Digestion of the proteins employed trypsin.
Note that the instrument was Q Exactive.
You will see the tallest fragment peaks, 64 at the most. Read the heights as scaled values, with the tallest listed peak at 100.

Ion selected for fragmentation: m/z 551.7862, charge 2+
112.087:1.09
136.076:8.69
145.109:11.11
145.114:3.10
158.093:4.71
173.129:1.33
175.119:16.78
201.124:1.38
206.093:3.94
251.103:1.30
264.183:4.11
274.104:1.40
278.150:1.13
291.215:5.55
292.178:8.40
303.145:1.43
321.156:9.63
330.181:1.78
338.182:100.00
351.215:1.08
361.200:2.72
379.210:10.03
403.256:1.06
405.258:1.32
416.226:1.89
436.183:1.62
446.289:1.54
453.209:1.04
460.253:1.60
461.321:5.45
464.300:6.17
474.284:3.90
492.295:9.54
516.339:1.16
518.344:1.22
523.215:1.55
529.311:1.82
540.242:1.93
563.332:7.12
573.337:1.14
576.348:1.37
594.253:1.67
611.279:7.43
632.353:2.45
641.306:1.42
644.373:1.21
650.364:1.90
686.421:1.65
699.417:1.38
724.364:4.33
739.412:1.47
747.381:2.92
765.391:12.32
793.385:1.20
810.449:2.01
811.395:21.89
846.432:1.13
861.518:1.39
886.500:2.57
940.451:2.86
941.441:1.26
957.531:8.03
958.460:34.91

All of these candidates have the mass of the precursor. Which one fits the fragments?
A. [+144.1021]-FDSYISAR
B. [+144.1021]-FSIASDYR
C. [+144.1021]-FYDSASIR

[+144.1021]-FSIASDYR, candidate B. How many b and y ions does each candidate match? 3 for A, 13 for B and 3 for C.

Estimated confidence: 0.99
Identified fragments: {"175.12": "y_1 +R", "338.18": "y_2 +Y", "453.21": "y_3 +D", "540.24": "y_4 +S", "611.28": "y_5 +A", "724.36": "y_6 +I", "811.40": "y_7 +S", "292.18": "b_1 +[+144.1021]-F", "379.21": "b_2 +S", "492.30": "b_3 +I", "563.33": "b_4 +A", "650.36": "b_5 +S", "765.39": "b_6 +D", "158.09": "y_1-17", "321.16": "y_2-17", "436.18": "y_3-17", "523.22": "y_4-17", "594.25": "y_5-17", "793.39": "y_7-18", "361.20": "b_2-18", "474.28": "b_3-18", "632.35": "b_5-18", "747.38": "b_6-18", "264.18": "a_1", "351.22": "a_2", "464.30": "a_3", "173.13": "internal-SI-28", "201.12": "internal-SI", "274.10": "internal-ASD", "112.09": "immonium R-17", "136.08": "immonium Y", "145.11": "whole tag"}